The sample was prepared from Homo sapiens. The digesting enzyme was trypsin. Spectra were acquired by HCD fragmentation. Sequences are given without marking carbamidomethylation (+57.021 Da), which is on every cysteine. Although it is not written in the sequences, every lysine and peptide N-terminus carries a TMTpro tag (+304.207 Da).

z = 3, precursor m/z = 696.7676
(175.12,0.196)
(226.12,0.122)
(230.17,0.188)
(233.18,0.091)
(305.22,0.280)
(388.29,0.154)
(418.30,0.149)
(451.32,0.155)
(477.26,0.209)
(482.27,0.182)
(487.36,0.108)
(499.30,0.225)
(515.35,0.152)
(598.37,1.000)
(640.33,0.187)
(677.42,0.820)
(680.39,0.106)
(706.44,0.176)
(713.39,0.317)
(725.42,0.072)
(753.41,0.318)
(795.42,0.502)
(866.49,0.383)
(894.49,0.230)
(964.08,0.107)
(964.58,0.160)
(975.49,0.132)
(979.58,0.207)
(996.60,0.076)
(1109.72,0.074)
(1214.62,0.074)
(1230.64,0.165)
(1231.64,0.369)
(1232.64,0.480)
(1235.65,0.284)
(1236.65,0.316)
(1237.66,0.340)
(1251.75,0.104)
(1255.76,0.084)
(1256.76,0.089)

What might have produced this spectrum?
GDYLLLKPEK
Confidence in the match: 99%
Could also be: none

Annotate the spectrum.
305.22,intact tag
451.32,y1
477.26,b2
640.33,b3
677.42,y3
706.44,b7 2+
725.42,a4
753.41,b4
866.49,b5
979.58,b6
1109.72,y4